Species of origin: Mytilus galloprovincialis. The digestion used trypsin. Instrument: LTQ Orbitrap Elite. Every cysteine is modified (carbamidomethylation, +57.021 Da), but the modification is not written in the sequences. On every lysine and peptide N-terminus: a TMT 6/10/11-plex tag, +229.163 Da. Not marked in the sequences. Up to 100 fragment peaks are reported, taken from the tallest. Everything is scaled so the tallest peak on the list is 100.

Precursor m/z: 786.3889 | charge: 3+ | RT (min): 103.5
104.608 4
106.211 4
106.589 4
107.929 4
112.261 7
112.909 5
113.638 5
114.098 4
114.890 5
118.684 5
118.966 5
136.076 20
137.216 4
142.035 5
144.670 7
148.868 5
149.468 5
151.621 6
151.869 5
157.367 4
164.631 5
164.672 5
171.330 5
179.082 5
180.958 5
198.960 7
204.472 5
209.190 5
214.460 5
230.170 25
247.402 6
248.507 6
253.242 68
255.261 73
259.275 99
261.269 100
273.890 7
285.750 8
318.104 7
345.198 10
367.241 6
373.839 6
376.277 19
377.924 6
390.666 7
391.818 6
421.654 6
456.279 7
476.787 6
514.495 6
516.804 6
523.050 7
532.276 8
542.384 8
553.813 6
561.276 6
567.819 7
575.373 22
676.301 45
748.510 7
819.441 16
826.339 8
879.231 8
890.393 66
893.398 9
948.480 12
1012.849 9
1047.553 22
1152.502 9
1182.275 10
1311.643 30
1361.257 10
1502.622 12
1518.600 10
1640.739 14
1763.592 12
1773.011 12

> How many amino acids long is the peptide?
Peptide length = 16 residues.

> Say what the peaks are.
890.393 [b6] | 676.301 [b4] | 230.170 [cleaved tag] | 575.373 [y3] | 1047.553 [y7] | 136.076 [imm Y] | 376.277 [y1] | 819.441 [y5] | 948.480 [y6] | 345.198 [b1] | 561.276 [b3]

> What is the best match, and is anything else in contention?
DTDDVDYTRVEEDAQK 99%

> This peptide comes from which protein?
Annexin (MGAL_10B044679, A0A8B6DAC4), residues 148 to 163.

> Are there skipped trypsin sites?
Yes; the enzyme missed 1, after R9.

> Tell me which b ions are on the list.
b1, b3, b4 and b6.

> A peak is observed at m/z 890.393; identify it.
What appears at m/z 890.393 is b6, namely the first 6 residues (DTDDVD), charge 1+.